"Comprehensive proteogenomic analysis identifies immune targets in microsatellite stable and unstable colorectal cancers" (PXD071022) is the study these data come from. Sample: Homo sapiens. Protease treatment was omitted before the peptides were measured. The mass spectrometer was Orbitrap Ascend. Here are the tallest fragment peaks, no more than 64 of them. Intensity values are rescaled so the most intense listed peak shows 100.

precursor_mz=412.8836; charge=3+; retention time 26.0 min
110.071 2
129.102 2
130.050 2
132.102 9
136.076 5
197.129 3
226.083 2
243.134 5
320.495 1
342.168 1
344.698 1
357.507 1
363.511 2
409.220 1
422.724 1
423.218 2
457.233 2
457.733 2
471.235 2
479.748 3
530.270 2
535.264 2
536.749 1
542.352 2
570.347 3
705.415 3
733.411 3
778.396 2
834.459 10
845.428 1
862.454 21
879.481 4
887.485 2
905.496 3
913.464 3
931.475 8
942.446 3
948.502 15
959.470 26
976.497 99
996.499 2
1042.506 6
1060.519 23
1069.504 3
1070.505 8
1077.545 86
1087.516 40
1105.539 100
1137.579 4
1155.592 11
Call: RKREYENEL
Confidence: almost certain
Modified residues: none; Mass error: +2.5 ppm; Intensity explained: 72%; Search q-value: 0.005; Protein match: Desmoplakin (DSP, P15924); Protein positions: 1184-1192; Observed mass: 1235.629 Da; Stretches of unproven order: R1-E4
Peak identities:
132.102  y1
136.076  Imm-Y
243.134  y2-H2O
422.724  b6-H2O(2+)
423.218  b6-NH3(2+)
479.748  b7-H2O(2+)
542.352  a4
570.347  b4
705.415  a5
733.411  b5
834.459  a6
845.428  b6-NH3
862.454  b6
948.502  a7
959.470  b7-NH3
976.497  b7
1077.545  a8
1105.539  b8